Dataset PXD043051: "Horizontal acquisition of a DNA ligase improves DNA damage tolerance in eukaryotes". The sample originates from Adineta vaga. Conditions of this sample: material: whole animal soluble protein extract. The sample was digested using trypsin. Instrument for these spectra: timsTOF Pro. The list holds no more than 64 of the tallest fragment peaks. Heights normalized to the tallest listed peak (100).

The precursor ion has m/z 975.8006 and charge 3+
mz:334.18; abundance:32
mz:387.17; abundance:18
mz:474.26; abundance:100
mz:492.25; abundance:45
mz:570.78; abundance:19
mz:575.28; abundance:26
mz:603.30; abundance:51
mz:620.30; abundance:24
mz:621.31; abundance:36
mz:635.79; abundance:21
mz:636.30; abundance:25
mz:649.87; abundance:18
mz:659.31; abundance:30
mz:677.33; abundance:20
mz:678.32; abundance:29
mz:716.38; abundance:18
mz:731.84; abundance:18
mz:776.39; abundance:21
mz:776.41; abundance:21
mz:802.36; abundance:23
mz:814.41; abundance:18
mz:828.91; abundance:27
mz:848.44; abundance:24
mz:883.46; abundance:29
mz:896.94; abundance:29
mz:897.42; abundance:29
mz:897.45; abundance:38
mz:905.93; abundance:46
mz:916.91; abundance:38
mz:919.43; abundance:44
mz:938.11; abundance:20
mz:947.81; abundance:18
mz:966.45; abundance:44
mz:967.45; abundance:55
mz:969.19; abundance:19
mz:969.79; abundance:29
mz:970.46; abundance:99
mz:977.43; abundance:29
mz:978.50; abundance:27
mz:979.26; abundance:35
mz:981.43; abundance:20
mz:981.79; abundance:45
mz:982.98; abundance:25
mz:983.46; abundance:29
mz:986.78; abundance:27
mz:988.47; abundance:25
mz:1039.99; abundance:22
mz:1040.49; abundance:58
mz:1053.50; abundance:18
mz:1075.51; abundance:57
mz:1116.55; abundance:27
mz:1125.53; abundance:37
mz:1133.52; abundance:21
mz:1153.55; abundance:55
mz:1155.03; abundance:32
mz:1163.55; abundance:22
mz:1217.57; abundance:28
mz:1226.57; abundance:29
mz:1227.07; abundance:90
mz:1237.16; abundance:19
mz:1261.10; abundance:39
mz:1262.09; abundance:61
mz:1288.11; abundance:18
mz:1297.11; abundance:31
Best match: none found
Observed mass: 2924.380 Da